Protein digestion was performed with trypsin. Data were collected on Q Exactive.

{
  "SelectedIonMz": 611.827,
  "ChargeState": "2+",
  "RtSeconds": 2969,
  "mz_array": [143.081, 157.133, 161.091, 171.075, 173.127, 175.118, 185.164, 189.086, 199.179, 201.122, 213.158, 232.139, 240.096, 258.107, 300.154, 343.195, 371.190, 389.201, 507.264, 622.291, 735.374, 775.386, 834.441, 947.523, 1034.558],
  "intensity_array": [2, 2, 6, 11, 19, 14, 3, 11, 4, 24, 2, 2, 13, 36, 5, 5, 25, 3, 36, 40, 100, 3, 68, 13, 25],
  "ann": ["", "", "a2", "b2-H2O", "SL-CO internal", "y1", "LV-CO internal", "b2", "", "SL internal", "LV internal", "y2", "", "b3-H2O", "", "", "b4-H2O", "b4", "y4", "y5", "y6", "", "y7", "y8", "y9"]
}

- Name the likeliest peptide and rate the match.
  STSLVLDQFGR (0.99)

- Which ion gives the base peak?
  m/z 735.374 is labelled y6, which refers to the last 6 residues (LDQFGR), charge 1+.

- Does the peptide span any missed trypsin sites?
  None were missed.

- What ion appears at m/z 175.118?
  Identity of m/z 175.118: y1 - the last residue (R), charge 1+.

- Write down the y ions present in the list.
  y1, y2, y4, y5, y6, y7, y8 and y9.